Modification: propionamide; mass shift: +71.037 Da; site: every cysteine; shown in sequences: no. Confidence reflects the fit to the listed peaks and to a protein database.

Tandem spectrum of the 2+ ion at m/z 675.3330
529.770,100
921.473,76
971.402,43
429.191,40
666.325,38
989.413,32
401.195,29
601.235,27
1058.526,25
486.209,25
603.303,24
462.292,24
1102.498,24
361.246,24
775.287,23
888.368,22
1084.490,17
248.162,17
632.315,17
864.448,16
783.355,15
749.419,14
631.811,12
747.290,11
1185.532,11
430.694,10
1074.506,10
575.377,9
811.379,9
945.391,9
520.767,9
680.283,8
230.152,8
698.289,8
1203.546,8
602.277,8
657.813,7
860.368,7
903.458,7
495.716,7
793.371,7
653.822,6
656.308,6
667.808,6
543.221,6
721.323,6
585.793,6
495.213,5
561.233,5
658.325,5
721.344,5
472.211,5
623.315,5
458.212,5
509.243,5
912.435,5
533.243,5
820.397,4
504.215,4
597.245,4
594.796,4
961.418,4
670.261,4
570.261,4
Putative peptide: SGFHGDCLTLTK (99%)
Modifications: only the fixed ones
Calculated mass: 1348.6445 Da
Error: +5.1 ppm
Matched intensity: 82%
Cleavages seen: 11 of 11
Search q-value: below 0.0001
Species: Homo sapiens
Residues whose order the peaks leave open: none
Peaks accounted for:
| m/z | ion |
|---|---|
| 529.770 | y9++ |
| 921.473 | y8+ |
| 971.402 | b9-H2O+ |
| 429.191 | b4+ |
| 666.325 | parent-H2O++ |
| 989.413 | b9+ |
| 401.195 | a4+ |
| 601.235 | b6+ |
| 1058.526 | y9+ |
| 486.209 | b5+ |
| 603.303 | y10++ |
| 462.292 | y4+ |
| 1102.498 | b10+ |
| 361.246 | y3+ |
| 775.287 | b7+ |
| 888.368 | b8+ |
| 1084.490 | b10-H2O+ |
| 248.162 | y2+ |
| 632.315 | y11++ isotope |
| 864.448 | y7+ |
| 749.419 | y6+ |
| 631.811 | y11++ |
| 747.290 | a7+ |
| 1185.532 | b11-H2O+ |
| 1074.506 | a10+ |
| 575.377 | y5+ |
| 520.767 | y9-H2O++ |
| 230.152 | y2-H2O+ |
| 1203.546 | b11+ |
| 602.277 | b11++ |
| 860.368 | a8+ |
| 903.458 | y8-H2O+ |
| 495.213 | b9++ |
| 458.212 | a5+ |
| 504.215 | int DCLT |
| 594.796 | y10-NH3++ |
| 961.418 | a9+ |

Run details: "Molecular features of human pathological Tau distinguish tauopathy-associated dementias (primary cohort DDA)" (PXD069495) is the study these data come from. Taxon: Homo sapiens. Sample details: material: cerebral cortex; clinical group: chronic traumatic encephalopathy; extract: sarkosyl-insoluble fraction. The proteins underwent trypsin digestion. Mass spectrometer: timsTOF Pro.